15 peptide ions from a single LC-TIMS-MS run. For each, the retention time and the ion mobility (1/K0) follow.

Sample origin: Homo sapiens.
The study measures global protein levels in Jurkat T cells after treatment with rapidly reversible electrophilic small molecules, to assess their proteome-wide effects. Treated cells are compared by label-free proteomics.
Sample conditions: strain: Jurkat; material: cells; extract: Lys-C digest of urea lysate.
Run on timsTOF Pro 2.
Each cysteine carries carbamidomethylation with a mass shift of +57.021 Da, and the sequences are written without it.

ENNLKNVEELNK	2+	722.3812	25.9	0.990
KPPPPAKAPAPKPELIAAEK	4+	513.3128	20.4	0.912
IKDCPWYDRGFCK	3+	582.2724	26.5	0.848
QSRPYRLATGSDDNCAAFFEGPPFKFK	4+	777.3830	35.3	1.020
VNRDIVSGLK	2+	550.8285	22.3	0.902
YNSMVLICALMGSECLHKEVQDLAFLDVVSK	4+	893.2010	53.5	1.051
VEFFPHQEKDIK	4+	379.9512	24.4	0.720
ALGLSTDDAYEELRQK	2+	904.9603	30.8	1.181
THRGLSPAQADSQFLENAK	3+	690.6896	25.1	0.891
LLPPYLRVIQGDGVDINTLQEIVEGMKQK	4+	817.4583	50.5	1.034
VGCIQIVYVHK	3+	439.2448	28.0	0.727
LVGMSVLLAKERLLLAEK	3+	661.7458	40.0	0.963
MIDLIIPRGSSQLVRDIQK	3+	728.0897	36.7	0.991
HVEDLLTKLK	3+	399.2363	27.8	0.725
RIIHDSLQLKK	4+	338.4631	17.8	0.714